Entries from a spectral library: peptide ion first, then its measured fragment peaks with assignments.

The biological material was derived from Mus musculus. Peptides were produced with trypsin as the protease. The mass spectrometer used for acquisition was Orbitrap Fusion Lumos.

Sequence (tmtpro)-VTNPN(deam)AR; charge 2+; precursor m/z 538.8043
110.071[2]
114.066[2]
158.092[6] (y1-NH3)
175.119[21] (y1)
213.087[4] (int. PN(deam))
229.129[7] (y2-NH3)
230.170[6]
246.156[100] (y2)
272.135[2]
284.124[3] (int. PN(deam)A)
301.150[2]
305.214[7] (tag ion)
315.177[5]
343.172[3] (y3-H2O)
344.156[3] (y3-NH3)
361.182[4] (y3)
376.287[7] (a1)
398.203[3]
404.282[10] (b1)
441.208[10] (y4-NH3)
451.319[3]
458.235[7] (y4)
505.330[5] (b2)
555.251[3] (y5-NH3)
574.348[2]
619.372[12] (b3)
644.343[2]
645.350[3]
673.325[2] (y6)
831.451[7] (b5)
902.454[2]
904.457[2]
916.466[4]
917.467[9]
919.473[8]
919.525[2]
920.476[8]
920.528[13]
921.479[18]
1076.648[3]
Match probability: 99%

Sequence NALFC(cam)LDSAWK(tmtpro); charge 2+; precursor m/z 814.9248
110.071[25]
120.081[46] (imm(F))
141.066[11]
158.092[58] (a2)
159.092[11] (imm(W))
165.102[24]
175.119[9]
181.587[8]
186.087[59] (b2)
230.170[26]
233.165[10] (int. LF-CO)
240.134[26]
246.127[28] (int. C(cam)L-CO)
254.150[11]
261.160[9] (int. LF)
274.122[15] (int. C(cam)L)
281.161[16] (b3-H2O)
282.145[23] (b3-NH3)
299.171[100] (b3)
305.214[24] (tag ion)
308.106[25] (int. FC(cam))
323.225[9]
330.181[11]
346.118[8]
376.194[7]
388.288[13]
389.149[18] (int. C(cam)LD)
420.241[7]
421.190[9] (int. LFC(cam))
451.320[88] (y1)
581.325[25]
593.307[8]
632.320[7]
637.398[70] (y2)
708.435[20] (y3)
712.365[25]
795.467[29] (y4)
825.446[10]
910.494[24] (y5)
1023.576[12] (y6)
Match probability: 99%

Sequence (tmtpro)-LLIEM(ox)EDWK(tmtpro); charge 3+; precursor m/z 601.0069
110.071[11]
120.081[8]
136.076[7]
159.092[25] (imm(W))
167.082[5]
195.076[8]
213.087[7]
230.170[13]
259.075[16] (int. EM(ox)-H2O)
277.086[13] (int. EM(ox))
305.214[17] (tag ion)
323.225[5]
388.288[7]
390.304[11] (a1)
392.112[6] (int. M(ox)ED)
418.299[54] (b1)
451.320[100] (y1)
503.388[5] (a2)
531.383[93] (b2)
550.389[21]
564.404[7]
576.350[7]
606.378[6]
607.381[11]
616.472[8] (a3)
620.373[10] (y2-NH3)
637.400[40] (y2)
644.467[54] (b3)
689.434[9]
695.368[9]
720.466[8]
752.426[16] (y3)
773.509[45] (b4)
789.486[7]
807.497[7]
832.427[10]
863.451[7] (y4-H2O)
878.533[7]
881.468[8] (y4)
1100.616[9] (b7-CH4SO)
Match probability: 99%

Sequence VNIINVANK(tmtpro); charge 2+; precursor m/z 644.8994
110.071[33]
120.080[15]
136.075[8]
169.097[9]
175.119[13]
186.123[12] (a2)
187.144[5]
197.092[7] (b2-NH3)
199.180[5]
200.139[9] (int. NI-CO)
214.118[100] (b2)
228.134[15] (int. NI)
230.161[4]
230.170[20]
232.177[5]
235.119[6]
305.214[26] (tag ion)
321.210[6]
323.225[15]
327.203[28] (b3)
341.218[9] (int. NII)
376.252[3]
388.288[16]
390.304[4]
408.260[4]
440.286[5] (b4)
451.320[41] (y1)
456.292[4]
535.323[4]
543.179[4]
548.338[4] (y2-NH3)
564.404[6]
565.363[23] (y2)
636.400[40] (y3)
735.468[8] (y4)
832.486[6] (y5-NH3)
849.511[14] (y5)
889.514[4]
962.597[7] (y6)
1133.644[4]
Match probability: 99%

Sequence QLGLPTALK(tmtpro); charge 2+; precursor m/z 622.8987
110.071[26]
120.081[13]
136.076[39]
171.113[13] (int. LG)
175.119[17]
181.097[11] (int. PT-H2O)
196.144[18]
197.128[18]
199.108[11] (int. PT)
213.087[13]
214.155[27] (a2)
224.139[10] (b2-H2O)
225.123[26] (b2-NH3)
230.170[26]
242.150[52] (b2)
252.134[12] (int. PTA-H2O)
270.145[11] (int. PTA)
281.161[29] (b3-H2O)
282.145[16] (b3-NH3)
299.171[58] (b3)
305.214[28] (tag ion)
323.225[41]
366.250[23]
388.288[12]
394.245[12] (b4-H2O)
451.320[100] (y1)
517.367[13]
548.373[30]
561.336[11]
564.404[48] (y2)
635.441[39] (y3)
736.488[25] (y4)
755.416[17]
833.541[88] (y5)
1044.598[9]
1108.623[11]
1136.620[17]
1158.640[22]
1237.668[22]
1449.748[12]
Match probability: 99%